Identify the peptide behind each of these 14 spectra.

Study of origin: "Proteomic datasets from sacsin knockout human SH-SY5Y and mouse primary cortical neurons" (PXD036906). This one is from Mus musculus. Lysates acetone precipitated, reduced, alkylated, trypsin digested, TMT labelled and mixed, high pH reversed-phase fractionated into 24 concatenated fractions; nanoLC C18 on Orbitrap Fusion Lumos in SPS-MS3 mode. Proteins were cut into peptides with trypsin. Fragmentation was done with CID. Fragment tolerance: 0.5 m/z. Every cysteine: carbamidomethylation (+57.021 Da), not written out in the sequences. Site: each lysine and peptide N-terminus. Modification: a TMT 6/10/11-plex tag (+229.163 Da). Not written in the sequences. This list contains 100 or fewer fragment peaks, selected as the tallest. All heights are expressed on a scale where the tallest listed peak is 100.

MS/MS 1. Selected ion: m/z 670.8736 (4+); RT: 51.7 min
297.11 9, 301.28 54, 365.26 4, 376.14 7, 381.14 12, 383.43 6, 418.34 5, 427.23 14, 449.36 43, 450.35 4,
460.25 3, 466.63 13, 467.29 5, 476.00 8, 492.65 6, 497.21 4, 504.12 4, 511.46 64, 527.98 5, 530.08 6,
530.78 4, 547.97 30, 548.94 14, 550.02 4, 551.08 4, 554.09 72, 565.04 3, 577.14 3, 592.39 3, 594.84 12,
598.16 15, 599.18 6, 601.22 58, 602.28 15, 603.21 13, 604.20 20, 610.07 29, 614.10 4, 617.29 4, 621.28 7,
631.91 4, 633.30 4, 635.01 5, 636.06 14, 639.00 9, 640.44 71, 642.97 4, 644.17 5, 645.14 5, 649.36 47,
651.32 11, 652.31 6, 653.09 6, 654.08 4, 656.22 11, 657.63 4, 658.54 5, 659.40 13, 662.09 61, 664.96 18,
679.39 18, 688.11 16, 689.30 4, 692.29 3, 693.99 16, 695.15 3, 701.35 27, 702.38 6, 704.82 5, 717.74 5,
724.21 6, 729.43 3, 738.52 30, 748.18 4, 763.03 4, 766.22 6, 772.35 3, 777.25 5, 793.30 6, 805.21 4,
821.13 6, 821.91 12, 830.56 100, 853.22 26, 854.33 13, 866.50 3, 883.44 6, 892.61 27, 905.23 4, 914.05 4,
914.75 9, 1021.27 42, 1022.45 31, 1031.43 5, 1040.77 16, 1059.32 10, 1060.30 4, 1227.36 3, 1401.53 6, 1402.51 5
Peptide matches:
1. EPAAPASPAPSPVPSPTPAQPQK (confidence 99%)
Cleavages seen: 11 of 22
Precursor neutral mass: 2679.465 Da
Peak identities:
y3++: 301.28
y1+: 376.14
b7++: 427.23
y6++: 449.36
y2+: 504.12
b4+: 598.16
b4+ isotope: 599.18
y3+: 601.22
y3+ isotope: 602.28
y10++: 640.44
b13++: 701.35
y12++: 738.52
b6+: 766.22
b15++: 793.30
y14++: 830.56
b7+: 853.22
b7+ isotope: 854.33
b17++: 892.61
y16++: 914.75
b9+: 1021.27
b9+ isotope: 1022.45
b20++: 1040.77
b13+: 1401.53
b13+ isotope: 1402.51

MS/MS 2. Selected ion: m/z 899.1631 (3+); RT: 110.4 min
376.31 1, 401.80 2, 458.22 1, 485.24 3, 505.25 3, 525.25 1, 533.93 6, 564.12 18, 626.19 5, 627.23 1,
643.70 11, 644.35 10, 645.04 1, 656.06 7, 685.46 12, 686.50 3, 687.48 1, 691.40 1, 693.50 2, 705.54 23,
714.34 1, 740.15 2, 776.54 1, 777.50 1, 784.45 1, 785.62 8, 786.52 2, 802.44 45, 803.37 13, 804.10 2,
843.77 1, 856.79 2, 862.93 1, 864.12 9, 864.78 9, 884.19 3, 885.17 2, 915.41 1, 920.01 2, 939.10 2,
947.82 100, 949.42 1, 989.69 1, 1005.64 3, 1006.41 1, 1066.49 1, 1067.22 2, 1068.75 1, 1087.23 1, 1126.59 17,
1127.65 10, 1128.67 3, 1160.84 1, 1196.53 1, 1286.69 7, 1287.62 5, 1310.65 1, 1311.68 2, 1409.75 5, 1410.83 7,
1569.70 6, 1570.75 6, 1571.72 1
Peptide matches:
1. AALSLPANVEDVCPNIPSLEK (confidence 99%)
Cleavages seen: 9 of 20
Precursor neutral mass: 2694.467 Da
Peak identities:
y5++: 401.80
b3+: 485.24
y2+: 505.25
b9++: 533.93
y8++: 564.12
y9++: 643.70
b11++: 656.06
b5+: 685.46
b5+ isotope: 686.50
b12++ or y4+: 705.54
b13++: 785.62
y5+: 802.44
y5+ isotope: 803.37
y13++: 864.78
b16++: 947.82
y8+: 1126.59
y8+ isotope: 1127.65
y9+: 1286.69
y9+ isotope: 1287.62
b11+: 1310.65
b12+: 1409.75
b13+: 1569.70
b13+ isotope: 1570.75

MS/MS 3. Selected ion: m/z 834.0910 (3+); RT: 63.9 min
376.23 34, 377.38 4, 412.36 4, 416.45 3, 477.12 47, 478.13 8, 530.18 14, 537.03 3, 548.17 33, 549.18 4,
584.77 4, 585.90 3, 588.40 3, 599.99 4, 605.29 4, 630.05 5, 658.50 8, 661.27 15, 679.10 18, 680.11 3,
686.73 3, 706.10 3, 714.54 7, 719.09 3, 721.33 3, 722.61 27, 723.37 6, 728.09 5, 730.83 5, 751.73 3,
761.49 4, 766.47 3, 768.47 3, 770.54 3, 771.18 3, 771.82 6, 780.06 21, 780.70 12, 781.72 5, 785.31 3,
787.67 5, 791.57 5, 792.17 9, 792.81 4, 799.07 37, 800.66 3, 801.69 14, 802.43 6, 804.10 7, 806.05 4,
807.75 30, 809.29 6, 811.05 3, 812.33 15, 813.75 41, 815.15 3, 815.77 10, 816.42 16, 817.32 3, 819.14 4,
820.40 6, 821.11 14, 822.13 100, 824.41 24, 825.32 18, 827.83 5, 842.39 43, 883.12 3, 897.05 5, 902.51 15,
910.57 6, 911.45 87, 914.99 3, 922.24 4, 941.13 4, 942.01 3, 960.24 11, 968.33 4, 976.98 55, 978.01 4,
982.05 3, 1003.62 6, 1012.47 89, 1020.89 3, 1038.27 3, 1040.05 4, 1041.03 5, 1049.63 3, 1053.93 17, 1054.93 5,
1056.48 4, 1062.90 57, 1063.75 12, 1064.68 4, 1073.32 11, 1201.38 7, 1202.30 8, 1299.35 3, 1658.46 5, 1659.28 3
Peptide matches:
1. QSCGGLQLQNEDVYMATK (confidence 99%)
Cleavages seen: 13 of 17
Precursor neutral mass: 2499.251 Da
Peak identities:
y1+: 376.23
y1+ isotope: 377.38
y2+: 477.12
y2+ isotope: 478.13
y3-H2O+: 530.18
y3+: 548.17
y3+ isotope: 549.18
b3+: 605.29
b10++: 658.50
y4-H2O+: 661.27
y4+: 679.10
y4+ isotope: 680.11
b5+: 719.09
b11++: 722.61
b12++: 780.06
y5-H2O+: 824.41
y5+: 842.39
b14-H2O++: 902.51
b14++: 911.45
b7+: 960.24
b15++: 976.98
b16++: 1012.47
b17-H2O++: 1053.93
b17++: 1062.90
b8+: 1073.32
b9+: 1201.38
y9+: 1299.35

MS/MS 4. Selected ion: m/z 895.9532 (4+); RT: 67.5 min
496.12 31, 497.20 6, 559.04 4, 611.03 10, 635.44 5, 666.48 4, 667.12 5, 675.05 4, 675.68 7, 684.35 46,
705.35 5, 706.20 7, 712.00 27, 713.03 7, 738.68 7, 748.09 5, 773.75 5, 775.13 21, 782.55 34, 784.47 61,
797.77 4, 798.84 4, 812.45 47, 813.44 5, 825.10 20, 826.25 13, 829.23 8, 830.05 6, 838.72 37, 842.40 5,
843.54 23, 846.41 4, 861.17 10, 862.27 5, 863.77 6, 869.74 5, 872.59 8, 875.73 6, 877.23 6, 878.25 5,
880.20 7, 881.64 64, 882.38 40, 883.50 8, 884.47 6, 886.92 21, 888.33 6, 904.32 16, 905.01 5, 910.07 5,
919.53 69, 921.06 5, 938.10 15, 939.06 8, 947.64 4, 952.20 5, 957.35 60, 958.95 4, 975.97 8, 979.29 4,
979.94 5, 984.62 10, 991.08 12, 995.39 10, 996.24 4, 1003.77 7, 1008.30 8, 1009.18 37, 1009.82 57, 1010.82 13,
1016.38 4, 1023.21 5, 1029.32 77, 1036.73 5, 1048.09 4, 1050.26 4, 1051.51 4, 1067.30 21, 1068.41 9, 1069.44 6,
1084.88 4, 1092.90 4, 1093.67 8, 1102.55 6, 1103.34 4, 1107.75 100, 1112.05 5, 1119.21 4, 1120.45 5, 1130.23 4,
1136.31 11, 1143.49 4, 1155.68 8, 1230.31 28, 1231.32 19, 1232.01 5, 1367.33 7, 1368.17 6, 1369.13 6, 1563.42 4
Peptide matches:
1. AEETRYPQQYQPSPLPVHYELLTDGYTR (confidence 99%)
Cleavages seen: 14 of 27
Precursor neutral mass: 3579.784 Da
Peak identities:
y4+: 496.12
y4+ isotope: 497.20
b3+: 559.04
y5+: 611.03
y11++: 684.35
y6+: 712.00
y6+ isotope: 713.03
b18+++: 784.47
b11++: 812.45
y7+: 825.10
y7+ isotope: 826.25
y14++ or b19+++: 838.72
b12++: 861.17
b20+++: 881.64
b13++: 904.32
b21+++: 919.53
y8+: 938.10
y8+ isotope: 939.06
b22+++: 957.35
y25+++: 1008.30
b15++: 1009.82
b24+++: 1029.32
y9+: 1067.30
y9+ isotope: 1068.41
b17++: 1107.75
b27+++: 1136.31
y10+: 1230.31
y10+ isotope: 1231.32
y11+: 1367.33
y11+ isotope: 1368.17
y13+: 1563.42

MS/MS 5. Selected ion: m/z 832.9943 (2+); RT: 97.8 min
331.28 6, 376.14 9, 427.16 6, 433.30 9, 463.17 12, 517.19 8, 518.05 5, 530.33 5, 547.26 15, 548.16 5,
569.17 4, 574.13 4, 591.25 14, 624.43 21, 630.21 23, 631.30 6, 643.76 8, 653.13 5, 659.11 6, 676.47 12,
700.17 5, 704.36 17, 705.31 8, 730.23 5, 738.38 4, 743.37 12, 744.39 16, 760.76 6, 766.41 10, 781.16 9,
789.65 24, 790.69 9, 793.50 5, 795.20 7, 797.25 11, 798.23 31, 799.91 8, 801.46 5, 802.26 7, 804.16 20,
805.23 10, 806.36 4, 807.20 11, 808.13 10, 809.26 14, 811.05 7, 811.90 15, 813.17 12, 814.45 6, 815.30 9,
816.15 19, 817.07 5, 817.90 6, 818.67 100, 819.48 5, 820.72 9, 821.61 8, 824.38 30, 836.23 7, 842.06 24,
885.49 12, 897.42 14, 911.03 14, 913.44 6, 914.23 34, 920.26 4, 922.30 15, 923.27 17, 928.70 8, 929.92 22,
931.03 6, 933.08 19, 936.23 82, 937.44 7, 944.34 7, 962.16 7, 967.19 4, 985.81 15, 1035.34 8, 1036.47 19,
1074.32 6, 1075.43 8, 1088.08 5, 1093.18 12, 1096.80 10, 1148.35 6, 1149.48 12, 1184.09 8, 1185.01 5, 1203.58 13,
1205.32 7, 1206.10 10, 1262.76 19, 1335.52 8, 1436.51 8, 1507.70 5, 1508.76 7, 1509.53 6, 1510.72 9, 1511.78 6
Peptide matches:
1. TWLLSMIQSK (confidence 99%)
Cleavages seen: 8 of 9
Precursor neutral mass: 1663.974 Da
Peak identities:
b1+: 331.28
y1+: 376.14
y2+: 463.17
b2+: 517.19
y3-NH3+: 574.13
y3+: 591.25
b3+: 630.21
b3+ isotope: 631.30
y4+: 704.36
y4+ isotope: 705.31
b4+: 743.37
y6+: 922.30
y7+: 1035.34
b7+: 1074.32

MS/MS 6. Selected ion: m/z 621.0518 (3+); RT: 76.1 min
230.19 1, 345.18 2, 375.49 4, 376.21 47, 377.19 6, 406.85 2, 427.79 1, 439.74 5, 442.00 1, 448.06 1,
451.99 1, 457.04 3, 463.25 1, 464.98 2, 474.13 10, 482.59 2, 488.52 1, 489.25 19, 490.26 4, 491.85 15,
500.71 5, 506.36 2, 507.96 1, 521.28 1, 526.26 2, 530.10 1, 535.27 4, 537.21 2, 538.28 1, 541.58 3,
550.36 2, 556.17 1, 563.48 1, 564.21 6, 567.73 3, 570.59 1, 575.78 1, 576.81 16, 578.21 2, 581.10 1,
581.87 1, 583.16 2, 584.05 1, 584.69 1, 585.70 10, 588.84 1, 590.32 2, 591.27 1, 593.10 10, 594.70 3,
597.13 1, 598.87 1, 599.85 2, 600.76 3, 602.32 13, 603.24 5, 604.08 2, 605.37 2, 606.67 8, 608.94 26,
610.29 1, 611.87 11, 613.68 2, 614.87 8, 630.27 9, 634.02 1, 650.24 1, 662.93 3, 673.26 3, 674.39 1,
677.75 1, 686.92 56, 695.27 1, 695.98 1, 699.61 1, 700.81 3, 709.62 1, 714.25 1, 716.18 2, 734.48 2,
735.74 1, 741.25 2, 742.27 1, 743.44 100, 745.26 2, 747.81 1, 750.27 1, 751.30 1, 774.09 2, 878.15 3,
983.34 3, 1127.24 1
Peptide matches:
1. IVVAEATSSTALLK (confidence 99%)
Cleavages seen: 5 of 13
Precursor neutral mass: 1860.134 Da
Peak identities:
y1+: 376.21
y1+ isotope: 377.19
y2+: 489.25
y2+ isotope: 490.26
b8-H2O++: 491.85
b8++: 500.71
b9-H2O++: 535.27
b10-H2O++: 585.70
b10++: 594.70
y3+: 602.32
y3+ isotope: 603.24
b11++: 630.27
y4+: 673.26
y4+ isotope: 674.39
b12++: 686.92
b13++: 743.44

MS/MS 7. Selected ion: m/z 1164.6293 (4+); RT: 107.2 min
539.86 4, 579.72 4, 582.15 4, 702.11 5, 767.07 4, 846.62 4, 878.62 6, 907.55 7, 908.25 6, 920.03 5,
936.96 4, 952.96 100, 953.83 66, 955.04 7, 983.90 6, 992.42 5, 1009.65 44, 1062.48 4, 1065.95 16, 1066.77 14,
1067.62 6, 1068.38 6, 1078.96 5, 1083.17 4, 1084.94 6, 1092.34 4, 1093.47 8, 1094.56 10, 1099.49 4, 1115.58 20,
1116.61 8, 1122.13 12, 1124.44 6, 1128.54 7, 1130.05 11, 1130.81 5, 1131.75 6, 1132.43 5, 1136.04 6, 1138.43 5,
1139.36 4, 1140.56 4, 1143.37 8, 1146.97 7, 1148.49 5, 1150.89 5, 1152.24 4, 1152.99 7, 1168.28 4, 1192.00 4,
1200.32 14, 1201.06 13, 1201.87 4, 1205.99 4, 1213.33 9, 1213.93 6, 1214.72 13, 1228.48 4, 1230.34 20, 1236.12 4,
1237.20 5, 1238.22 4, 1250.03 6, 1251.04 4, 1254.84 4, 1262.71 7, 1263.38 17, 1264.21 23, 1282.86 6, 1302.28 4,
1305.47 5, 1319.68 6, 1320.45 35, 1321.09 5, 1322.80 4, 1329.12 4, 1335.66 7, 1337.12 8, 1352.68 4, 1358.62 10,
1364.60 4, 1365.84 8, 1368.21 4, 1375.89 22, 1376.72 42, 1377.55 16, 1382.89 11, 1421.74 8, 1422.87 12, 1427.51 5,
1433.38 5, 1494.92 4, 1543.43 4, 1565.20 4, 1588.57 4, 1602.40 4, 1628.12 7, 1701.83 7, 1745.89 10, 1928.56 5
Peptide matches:
1. IQEDTGILETDQELLQEAGLVLLPDKPATQCISDSK (confidence 90%)
Cleavages seen: 9 of 35
Precursor neutral mass: 4654.488 Da
Peak identities:
y13++: 952.96
y14++: 1009.65
b8+: 1099.49
y16++: 1115.58
y27+++: 1143.37
y18++: 1201.06
b21++: 1263.38
y10+: 1335.66
b23++: 1376.72
b13+: 1701.83

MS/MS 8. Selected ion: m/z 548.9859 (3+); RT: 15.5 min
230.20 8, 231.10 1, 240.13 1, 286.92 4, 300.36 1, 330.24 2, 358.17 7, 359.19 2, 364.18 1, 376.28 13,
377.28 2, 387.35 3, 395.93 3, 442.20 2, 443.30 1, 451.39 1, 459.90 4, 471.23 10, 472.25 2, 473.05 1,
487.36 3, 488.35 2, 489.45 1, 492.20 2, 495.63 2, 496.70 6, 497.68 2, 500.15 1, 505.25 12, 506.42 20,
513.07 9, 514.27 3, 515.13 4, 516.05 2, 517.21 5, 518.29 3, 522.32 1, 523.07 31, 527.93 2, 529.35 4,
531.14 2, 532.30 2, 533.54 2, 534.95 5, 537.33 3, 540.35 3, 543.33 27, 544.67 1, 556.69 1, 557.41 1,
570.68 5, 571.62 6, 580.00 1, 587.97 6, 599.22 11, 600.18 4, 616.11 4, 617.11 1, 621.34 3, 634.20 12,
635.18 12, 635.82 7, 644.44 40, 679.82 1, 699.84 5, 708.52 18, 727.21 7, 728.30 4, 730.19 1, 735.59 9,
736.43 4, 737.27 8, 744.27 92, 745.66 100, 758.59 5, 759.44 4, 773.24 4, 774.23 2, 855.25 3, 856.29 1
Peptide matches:
1. QLQQQREEK (confidence 99%)
Cleavages seen: 7 of 8
Precursor neutral mass: 1643.936 Da
Peak identities:
a1+: 330.24
y1+: 376.28
y1+ isotope: 377.28
y5++: 459.90
b2+: 471.23
b2+ isotope: 472.25
y2+: 505.25
b6++: 506.42
precursor-H2O+++: 543.33
y7++: 587.97
b3+: 599.22
b3+ isotope: 600.18
y3+: 634.20
y8++: 644.44
b4+: 727.21
b4+ isotope: 728.30

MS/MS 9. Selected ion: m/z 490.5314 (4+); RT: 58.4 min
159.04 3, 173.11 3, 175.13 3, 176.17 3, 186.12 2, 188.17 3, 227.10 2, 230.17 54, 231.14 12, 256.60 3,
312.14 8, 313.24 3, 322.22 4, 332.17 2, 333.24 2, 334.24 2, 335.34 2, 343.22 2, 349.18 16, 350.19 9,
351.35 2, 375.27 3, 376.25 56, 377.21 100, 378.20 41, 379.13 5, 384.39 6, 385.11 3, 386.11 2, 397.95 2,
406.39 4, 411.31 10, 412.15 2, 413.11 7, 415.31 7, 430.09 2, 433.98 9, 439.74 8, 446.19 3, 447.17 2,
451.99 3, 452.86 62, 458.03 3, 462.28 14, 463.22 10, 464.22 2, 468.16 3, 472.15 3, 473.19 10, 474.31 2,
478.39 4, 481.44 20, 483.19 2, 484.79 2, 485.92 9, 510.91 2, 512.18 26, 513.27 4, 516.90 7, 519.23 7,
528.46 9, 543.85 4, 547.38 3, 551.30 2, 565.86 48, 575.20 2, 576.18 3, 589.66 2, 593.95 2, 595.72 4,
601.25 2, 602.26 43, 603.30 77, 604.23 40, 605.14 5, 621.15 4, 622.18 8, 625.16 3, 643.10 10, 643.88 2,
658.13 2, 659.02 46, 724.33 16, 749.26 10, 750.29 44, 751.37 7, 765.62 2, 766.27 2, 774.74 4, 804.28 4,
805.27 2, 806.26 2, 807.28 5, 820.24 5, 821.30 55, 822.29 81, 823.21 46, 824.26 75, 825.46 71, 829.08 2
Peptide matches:
1. FGIKPEWMTVHR (confidence 99%)
Cleavages seen: 9 of 11
Precursor neutral mass: 1958.096 Da
Peak identities:
W immonium: 159.04
y1+: 175.13
y2+: 312.14
a1+: 349.18
b1+: 377.21
y3+: 411.31
y3+ isotope: 412.15
y6++: 415.31
b4++: 452.86
y4+: 512.18
y4+ isotope: 513.27
y8++ or y11+++: 528.46
b3+: 547.38
b6++: 565.86
y5+: 643.10
b7++: 659.02
b8++: 724.33
b10++: 824.26

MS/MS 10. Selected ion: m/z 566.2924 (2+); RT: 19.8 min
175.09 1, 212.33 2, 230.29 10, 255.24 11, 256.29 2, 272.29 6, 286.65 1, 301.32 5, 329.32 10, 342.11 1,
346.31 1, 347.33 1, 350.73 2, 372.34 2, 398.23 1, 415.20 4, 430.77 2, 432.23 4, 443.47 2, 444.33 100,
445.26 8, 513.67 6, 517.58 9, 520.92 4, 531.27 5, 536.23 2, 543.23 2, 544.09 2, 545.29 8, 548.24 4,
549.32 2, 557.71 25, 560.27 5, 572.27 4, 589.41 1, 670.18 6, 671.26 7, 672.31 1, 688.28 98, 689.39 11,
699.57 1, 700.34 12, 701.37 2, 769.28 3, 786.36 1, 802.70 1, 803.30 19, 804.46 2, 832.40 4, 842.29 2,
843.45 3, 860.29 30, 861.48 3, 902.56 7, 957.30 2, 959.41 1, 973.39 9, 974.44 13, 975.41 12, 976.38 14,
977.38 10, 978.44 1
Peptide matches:
1. VDQQCPR (confidence 99%)
Cleavages seen: 5 of 6
Precursor neutral mass: 1130.570 Da
Peak identities:
y2-NH3+: 255.24
y2+: 272.29
a1+: 301.32
b1+: 329.32
y3-NH3+: 415.20
y3+: 432.23
b2+: 444.33
b2+ isotope: 445.26
y4+: 560.27
b3+: 572.27
y5-NH3+: 671.26
y5-NH3+ isotope: 672.31
y5+: 688.28
y5+ isotope: 689.39
b4+: 700.34
b4+ isotope: 701.37
y6+: 803.30
y6+ isotope: 804.46
a5+: 832.40
b5-NH3+: 843.45
b5+: 860.29
b5+ isotope: 861.48

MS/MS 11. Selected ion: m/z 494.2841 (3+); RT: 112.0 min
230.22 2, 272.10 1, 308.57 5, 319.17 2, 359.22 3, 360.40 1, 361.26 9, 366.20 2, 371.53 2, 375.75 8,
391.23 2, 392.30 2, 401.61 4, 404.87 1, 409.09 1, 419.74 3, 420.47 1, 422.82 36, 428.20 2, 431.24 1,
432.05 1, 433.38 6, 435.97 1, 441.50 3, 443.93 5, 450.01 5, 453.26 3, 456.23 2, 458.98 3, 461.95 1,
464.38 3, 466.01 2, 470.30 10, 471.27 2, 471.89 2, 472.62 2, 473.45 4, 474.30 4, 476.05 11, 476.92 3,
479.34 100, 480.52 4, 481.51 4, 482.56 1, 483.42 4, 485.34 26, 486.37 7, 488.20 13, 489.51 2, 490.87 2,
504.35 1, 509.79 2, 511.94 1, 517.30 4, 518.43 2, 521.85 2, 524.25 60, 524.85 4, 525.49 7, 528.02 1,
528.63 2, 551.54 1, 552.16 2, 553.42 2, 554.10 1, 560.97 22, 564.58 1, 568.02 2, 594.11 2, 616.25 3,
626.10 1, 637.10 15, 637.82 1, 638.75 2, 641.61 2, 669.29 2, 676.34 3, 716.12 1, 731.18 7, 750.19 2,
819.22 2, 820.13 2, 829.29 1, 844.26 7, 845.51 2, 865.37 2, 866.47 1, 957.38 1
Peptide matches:
1. TSVVDLLYWR (confidence 99%)
Cleavages seen: 6 of 9
Precursor neutral mass: 1479.830 Da
Peak identities:
y2+: 361.26
y5++: 375.75
b6++: 422.82
b7-H2O++: 470.30
b7++: 479.34
precursor-H2O+++: 488.20
b3+: 517.30
b3+ isotope: 518.43
y3+: 524.25
b8++: 560.97
b4+: 616.25
y4+: 637.10
b5+: 731.18
b6+: 844.26

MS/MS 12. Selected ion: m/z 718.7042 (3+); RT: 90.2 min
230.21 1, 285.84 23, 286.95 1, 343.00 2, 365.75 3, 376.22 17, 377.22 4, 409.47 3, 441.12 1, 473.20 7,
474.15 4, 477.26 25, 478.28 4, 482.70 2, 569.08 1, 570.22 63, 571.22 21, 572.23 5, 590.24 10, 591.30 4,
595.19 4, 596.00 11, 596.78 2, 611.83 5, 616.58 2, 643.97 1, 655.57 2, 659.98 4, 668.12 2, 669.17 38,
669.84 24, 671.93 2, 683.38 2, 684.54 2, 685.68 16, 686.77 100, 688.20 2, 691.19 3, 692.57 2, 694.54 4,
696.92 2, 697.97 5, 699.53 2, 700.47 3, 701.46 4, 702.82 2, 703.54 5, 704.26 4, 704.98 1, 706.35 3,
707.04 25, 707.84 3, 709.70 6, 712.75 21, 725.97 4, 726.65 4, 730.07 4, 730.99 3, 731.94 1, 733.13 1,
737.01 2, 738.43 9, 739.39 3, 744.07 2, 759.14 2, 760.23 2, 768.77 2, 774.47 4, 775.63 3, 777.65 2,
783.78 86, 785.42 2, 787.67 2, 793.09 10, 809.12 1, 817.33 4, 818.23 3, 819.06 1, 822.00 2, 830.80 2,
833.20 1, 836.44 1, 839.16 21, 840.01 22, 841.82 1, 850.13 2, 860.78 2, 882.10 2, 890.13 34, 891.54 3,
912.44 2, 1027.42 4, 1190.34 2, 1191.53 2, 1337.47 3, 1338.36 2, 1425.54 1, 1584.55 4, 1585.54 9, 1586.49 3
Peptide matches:
1. IYSTAFDYFSCPPK (confidence 99%)
Cleavages seen: 8 of 13
Precursor neutral mass: 2153.091 Da
Peak identities:
y3++: 285.84
y4++: 365.75
y1+: 376.22
y1+ isotope: 377.22
y2+: 473.20
y6++: 482.70
y3+: 570.22
y3+ isotope: 571.22
b8++: 596.00
b9++: 669.17
y9-NH3++ or y9-H2O++: 686.77
b11-H2O++: 783.78
b11++: 793.09
y5+: 817.33
b13++: 890.13
b6+: 912.44
b7+: 1027.42
b8+: 1190.34
b9+: 1337.47
b9+ isotope: 1338.36
b11+: 1584.55

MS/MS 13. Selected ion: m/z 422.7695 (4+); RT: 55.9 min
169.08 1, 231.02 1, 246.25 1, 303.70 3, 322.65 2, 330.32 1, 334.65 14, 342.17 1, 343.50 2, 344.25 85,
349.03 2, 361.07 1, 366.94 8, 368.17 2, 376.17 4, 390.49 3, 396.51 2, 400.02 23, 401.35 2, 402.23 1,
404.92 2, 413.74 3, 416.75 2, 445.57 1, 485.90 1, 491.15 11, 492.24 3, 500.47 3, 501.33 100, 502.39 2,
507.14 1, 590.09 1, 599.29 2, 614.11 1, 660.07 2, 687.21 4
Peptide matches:
1. LTEAKPVDK (confidence 99%)
Cleavages seen: 4 of 8
Precursor neutral mass: 1687.049 Da
Peak identities:
b4++: 322.65
y4++: 344.25
y5+++: 349.03
y1+: 376.17
y2+: 491.15
y2+ isotope: 492.24
b5++: 501.33
y4+: 687.21

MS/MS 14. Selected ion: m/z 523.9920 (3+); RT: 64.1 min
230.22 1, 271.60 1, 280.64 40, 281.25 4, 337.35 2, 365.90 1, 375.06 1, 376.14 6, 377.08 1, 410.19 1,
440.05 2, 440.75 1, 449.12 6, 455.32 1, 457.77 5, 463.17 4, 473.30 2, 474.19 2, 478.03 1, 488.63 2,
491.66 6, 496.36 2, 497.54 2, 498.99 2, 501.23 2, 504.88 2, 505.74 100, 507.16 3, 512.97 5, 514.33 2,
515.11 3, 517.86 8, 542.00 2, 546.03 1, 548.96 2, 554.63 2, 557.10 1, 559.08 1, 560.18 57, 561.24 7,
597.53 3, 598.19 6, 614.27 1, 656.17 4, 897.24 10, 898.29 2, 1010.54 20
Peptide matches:
1. ELLAPSGLPSK (confidence 99%)
Cleavages seen: 5 of 10
Precursor neutral mass: 1568.954 Da
Peak identities:
y3++: 280.64
y1+: 376.14
y1+ isotope: 377.08
y7++: 457.77
y2+: 463.17
b8++: 505.74
y3+: 560.18
y3+ isotope: 561.24
b7+: 897.24
b7+ isotope: 898.29
b8+: 1010.54